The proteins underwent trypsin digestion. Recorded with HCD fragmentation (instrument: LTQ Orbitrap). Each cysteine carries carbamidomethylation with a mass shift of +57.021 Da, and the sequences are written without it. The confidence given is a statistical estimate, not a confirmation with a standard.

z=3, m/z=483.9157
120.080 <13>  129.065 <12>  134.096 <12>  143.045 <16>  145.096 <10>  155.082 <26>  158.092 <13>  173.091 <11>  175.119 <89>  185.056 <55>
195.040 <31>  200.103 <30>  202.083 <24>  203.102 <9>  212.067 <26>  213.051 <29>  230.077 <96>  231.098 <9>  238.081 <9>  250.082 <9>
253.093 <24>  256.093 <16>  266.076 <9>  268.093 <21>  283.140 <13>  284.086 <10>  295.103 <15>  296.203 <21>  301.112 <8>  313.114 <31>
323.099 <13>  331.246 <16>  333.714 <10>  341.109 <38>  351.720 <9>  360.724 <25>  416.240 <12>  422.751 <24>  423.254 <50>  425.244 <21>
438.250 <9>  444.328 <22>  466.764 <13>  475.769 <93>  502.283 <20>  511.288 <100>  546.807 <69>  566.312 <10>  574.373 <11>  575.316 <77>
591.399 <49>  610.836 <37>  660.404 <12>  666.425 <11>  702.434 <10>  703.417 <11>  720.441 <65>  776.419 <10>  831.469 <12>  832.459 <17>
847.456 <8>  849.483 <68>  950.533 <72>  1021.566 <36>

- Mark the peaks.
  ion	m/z
y1 +R	175.12
y2 +K(+28.03)	331.25
y3 +I	444.33
y4 +F	591.40
y4++	296.20
y5 +E	720.44
y5++	360.72
y6 +E	849.48
y6++	425.24
y7 +T	950.53
y7++	475.77
y8 +A	1021.57
y8++	511.29
y9++ +A	546.81
y10++ +G	575.32
y11++ +A	610.84
b2 +DN	230.08
b3 +A	301.11
y1-NH3	158.09
y4-NH3	574.37
y5-H2O	702.43
y5-NH3	703.42
y5-H2O++	351.72
y6-H2O	831.47
y6-NH3	832.46
y6-H2O++	416.24
y7-H2O++	466.76
y8-H2O++	502.28
y10-H2O++	566.31
b2-H2O	212.07
b2-NH3	213.05
b3-NH3	284.09
b4-NH3	341.11
a2	202.08
internal AG	129.07
internal AT-CO	145.10
internal AT-H2O	155.08
internal AT	173.09
internal AGA	200.10
internal TE-CO	203.10
internal TE	231.10
imm(F)	120.08

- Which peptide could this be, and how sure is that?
  DNAGAATEEFIK(+28.03)R, probability 90%